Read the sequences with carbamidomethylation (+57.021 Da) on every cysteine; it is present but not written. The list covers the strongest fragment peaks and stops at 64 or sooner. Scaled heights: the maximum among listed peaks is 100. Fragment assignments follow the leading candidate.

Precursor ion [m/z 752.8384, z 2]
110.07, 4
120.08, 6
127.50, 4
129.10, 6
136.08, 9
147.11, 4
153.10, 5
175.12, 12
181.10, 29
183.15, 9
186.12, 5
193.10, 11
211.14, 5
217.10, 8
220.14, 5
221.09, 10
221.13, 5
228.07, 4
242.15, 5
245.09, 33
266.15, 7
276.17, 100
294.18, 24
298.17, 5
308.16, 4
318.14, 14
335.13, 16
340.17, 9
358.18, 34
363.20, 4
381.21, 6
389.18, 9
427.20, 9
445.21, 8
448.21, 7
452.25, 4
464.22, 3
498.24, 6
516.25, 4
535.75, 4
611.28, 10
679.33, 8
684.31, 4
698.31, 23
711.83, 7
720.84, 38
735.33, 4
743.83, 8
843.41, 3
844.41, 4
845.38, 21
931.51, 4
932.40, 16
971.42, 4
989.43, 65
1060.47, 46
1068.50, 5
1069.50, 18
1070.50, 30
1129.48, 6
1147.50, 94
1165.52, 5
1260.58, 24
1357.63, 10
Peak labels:
mz,ion
120.08,F immonium
136.08,Y immonium
175.12,y1
181.10,b2-CH4SO
183.15,internal PL-CO
193.10,internal YG-CO
211.14,internal PL
217.10,a2
221.09,internal YG
245.09,b2
276.17,y2
294.18,b3-CH4SO
298.17,internal PLS
340.17,b3-H2O
358.18,b3
381.21,b4-CH4SO
427.20,b4-H2O
445.21,b4
448.21,y4
452.25,b5-CH4SO
498.24,b5-H2O
516.25,b5
611.28,y5
679.33,y13++
698.31,y6
720.84,precursor-CH4SO++
743.83,precursor-H2O++
845.38,y7
932.40,y8
971.42,y9-H2O
989.43,y9
1060.47,y10
1147.50,y11
1165.52,b12-CH4SO
1260.58,y12
1357.63,y13
Peptide call: M(ox)PLSAGSFSYGDTR
Confidence: 0.99
Mods: oxidation on M1; Chemical formula: C64H97N17O23S; Share of listed intensity explained: 79%; Organism: Segatella baroniae; Order not fixed by the main ion series: G11-D12

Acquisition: Species: Segatella baroniae B14. Sample conditions: strain: B14; material: cells; medium: M2-B. The proteins underwent trypsin digestion. The spectra come from Q Exactive HF, and fragmentation was by HCD.